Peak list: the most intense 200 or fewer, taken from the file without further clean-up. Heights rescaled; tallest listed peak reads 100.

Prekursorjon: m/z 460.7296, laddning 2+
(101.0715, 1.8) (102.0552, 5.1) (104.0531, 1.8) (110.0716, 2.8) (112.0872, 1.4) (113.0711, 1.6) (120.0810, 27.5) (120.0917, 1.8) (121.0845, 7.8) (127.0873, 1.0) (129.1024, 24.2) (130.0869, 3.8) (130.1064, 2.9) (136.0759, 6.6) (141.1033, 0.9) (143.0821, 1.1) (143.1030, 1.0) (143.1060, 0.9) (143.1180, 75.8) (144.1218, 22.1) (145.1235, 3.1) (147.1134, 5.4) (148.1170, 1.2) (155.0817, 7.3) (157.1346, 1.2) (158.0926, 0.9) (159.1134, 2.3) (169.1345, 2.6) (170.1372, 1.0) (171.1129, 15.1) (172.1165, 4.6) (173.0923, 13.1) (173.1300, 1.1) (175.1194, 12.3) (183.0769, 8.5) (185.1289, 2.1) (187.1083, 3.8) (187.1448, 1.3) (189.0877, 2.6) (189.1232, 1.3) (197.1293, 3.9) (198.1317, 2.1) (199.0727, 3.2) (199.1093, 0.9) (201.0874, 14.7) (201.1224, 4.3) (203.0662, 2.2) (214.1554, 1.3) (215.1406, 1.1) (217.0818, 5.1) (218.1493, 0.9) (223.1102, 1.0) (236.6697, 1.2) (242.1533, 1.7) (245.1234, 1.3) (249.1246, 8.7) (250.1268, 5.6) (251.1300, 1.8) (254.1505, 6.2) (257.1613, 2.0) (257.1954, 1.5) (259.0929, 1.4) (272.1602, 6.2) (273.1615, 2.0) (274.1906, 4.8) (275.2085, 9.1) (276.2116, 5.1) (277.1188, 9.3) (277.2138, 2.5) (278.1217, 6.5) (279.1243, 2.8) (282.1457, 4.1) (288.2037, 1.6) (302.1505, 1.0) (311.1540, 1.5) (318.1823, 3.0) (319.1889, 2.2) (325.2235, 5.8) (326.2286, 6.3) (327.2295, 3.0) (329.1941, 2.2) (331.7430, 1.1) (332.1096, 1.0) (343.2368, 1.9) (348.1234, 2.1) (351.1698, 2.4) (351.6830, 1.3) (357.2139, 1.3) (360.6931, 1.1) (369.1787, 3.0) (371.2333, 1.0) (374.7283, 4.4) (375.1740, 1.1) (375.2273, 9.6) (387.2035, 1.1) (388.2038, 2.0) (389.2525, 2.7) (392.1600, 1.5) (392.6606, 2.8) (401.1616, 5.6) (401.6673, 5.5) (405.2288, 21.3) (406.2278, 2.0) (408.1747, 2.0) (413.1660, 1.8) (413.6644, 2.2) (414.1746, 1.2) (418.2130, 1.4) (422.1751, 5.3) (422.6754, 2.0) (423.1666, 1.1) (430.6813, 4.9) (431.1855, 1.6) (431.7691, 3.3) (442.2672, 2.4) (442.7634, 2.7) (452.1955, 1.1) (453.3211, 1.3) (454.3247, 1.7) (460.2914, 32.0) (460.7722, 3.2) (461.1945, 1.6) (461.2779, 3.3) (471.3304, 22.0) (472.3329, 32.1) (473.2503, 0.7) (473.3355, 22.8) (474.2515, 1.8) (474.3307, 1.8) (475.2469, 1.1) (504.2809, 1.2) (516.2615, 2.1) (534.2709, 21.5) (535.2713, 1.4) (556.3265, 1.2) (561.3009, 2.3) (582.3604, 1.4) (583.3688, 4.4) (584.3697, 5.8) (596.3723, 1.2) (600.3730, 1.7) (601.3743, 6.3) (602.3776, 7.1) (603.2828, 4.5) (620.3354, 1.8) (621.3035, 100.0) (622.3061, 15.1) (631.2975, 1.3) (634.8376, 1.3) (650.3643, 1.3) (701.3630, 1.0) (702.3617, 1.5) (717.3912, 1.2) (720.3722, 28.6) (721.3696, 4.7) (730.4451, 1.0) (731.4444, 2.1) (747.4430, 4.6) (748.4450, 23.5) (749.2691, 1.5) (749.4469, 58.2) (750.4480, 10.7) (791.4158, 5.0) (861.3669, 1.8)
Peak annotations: 175.12 y1+ +R, 274.19 y2+ +V, 405.23 y3+ +M, 534.27 y4+ +E, 621.30 y5+ +S, 311.15 y5++, 720.37 y6+ +V, 360.69 y6++, 791.42 y7+ +A, 201.09 b2+ +EA, 158.09 y1-NH3+, 257.16 y2-NH3+, 388.20 y3-NH3+, 516.26 y4-H2O+, 302.15 y5-H2O++, 702.36 y6-H2O+, 351.68 y6-H2O++, 387.20 y7-H2O++, 183.08 b2-H2O+, 282.15 b3-H2O+, 369.18 b4-H2O+, 102.06 a1+, 173.09 a2+, 272.16 a3+, 348.12 internal-SEM, 104.05 imm(M), 112.09 imm(R-NH3), 273.16 a3+ isotope, 535.27 y4+ isotope, 622.31 y5+ isotope, 721.37 y6+ isotope
Top hit: EAVSEMVR - 99%
Chemical formula: C37H65N11O14S
Theoretical neutral mass: 919.4433 Da
Explained intensity: 29%
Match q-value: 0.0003
Taxon: Methanococcus maripaludis
Neutral mass: 919.445 Da

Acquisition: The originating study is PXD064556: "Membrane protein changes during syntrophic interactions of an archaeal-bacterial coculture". The study's record names Nitratidesulfovibrio vulgaris str. Hildenborough and Methanococcus maripaludis S2. Protease used: trypsin. The spectra come from Orbitrap Exploris 480, and fragmentation was by HCD.